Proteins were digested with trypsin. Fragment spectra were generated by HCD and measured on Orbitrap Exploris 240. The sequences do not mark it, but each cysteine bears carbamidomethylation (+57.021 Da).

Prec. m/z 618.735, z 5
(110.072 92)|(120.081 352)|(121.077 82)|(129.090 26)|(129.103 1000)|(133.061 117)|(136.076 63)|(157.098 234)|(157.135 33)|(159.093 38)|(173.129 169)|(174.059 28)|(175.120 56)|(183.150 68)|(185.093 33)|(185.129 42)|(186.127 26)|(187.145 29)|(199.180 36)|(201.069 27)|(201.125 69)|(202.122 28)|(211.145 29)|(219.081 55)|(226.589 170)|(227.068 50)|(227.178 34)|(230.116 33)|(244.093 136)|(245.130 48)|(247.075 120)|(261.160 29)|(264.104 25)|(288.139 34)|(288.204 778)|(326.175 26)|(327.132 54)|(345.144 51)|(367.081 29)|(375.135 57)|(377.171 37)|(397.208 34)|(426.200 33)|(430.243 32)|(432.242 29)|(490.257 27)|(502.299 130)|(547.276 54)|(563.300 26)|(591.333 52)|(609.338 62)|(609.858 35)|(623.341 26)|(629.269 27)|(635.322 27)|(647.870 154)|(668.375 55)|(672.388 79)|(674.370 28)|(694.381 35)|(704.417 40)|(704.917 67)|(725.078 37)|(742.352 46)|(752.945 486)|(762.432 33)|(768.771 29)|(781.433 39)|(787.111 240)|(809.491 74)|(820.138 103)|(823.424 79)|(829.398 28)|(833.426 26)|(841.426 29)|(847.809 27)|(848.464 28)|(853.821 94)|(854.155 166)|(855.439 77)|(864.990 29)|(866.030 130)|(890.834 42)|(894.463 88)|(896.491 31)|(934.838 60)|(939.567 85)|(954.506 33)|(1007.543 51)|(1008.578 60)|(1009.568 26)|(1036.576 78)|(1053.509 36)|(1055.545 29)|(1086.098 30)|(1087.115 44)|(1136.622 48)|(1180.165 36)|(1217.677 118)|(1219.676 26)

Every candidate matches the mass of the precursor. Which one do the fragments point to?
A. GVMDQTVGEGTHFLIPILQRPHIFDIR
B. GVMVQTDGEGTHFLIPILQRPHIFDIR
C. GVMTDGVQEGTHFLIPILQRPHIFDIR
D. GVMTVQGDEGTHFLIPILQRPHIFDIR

The answer is A, GVMDQTVGEGTHFLIPILQRPHIFDIR.

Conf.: near certain
Peak assignments: Imm-H = 110.07 | Imm-F = 120.08 | a2 = 129.10 | b2 = 157.10 | internal TV-CO = 173.13 | y1 = 175.12 | internal IP-CO = 183.15 | internal LI-CO = 199.18 | internal TV = 201.13 | y3^2 = 202.12 | internal IP = 211.15 | internal MD-CO = 219.08 | internal LI = 227.18 | internal QT = 230.12 | internal DQ = 244.09 | internal MD = 247.08 | internal FL = 261.16 | b3 = 288.14 | y2 = 288.20 | internal DQT-H2O = 327.13 | internal DQT = 345.14 | internal MDQ = 375.14 | y12^3 = 502.30 | y9^2 = 591.33 | y10^2 = 647.87 | y16^3 = 672.39 | y11^2 = 704.42 | y11^2 13C = 704.92 | y18^3 = 725.08 | y12^2 = 752.95 | y20^3 = 787.11 | y13^2 = 809.49 | y21^3 = 820.14 | y22^3 = 853.82 | y22^3 13C = 854.16 | y14^2 = 866.03 | b24^3 = 896.49 | y24^3 = 934.84 | y15^2 = 939.57 | y8-NH3 = 1036.58 | y18^2 = 1087.12 | b21-H2O^2 = 1136.62 | y20^2 = 1180.17